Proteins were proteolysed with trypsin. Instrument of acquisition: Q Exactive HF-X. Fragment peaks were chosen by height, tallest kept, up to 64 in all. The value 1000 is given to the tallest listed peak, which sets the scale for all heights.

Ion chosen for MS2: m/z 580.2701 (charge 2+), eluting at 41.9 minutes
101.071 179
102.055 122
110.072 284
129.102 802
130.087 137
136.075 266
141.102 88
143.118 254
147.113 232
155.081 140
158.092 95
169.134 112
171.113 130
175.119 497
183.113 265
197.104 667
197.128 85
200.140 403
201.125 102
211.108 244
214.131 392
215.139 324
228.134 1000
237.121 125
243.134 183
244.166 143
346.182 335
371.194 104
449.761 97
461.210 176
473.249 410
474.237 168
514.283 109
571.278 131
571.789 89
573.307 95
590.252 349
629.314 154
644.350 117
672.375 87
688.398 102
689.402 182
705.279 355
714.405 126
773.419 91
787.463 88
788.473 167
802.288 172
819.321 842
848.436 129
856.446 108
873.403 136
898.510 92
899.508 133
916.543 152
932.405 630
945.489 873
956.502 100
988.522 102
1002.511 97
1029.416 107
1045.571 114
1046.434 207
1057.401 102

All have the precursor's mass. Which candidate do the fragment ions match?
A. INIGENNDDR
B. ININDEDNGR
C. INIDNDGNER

B; ININDEDNGR.

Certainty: 99%
Interpreted peaks: 102.055 = imm. E, 158.092 = y1-NH3, 175.119 = y1, 200.140 = a2, 211.108 = b2-NH3, 214.131 = y2-H2O, 228.134 = b2, 346.182 = y3, 461.210 = y4, 590.252 = y5, 705.279 = y6, 802.288 = y7-NH3, 819.321 = y7, 932.405 = y8, 1029.416 = y9-NH3